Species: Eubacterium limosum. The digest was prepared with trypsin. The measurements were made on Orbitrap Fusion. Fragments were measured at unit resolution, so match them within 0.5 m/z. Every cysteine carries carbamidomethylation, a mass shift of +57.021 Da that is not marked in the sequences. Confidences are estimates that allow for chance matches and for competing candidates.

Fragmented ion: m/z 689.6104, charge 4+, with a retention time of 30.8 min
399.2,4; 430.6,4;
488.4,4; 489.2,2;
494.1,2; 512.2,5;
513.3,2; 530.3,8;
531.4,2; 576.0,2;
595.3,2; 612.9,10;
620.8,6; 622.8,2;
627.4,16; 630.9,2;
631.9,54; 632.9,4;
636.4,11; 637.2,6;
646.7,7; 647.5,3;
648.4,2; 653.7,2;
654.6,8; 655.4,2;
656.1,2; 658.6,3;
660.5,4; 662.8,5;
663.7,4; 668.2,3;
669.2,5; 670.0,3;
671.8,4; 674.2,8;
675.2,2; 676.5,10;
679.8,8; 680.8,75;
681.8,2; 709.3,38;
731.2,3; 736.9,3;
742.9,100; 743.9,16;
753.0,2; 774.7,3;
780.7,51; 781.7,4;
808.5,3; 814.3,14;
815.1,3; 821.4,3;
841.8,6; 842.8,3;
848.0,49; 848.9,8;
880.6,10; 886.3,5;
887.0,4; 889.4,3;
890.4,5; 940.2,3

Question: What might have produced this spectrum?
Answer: VDTTLTSTTGEHLQSPVEIHFTTIK [secure, 99%]

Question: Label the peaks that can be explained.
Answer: 399.2 [b4-H2O], 530.3 [b5], 531.4 [b5 13C], 612.9 [y16 3+], 636.4 [y11 2+], 674.2 [y18-H2O 3+], 709.3 [y19 3+], 742.9 [b14 2+ or y20 3+], 780.7 [y21 3+], 814.3 [y22 3+], 848.0 [y23 3+]

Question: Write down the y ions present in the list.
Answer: y11, y16, y19, y21, y22 and y23.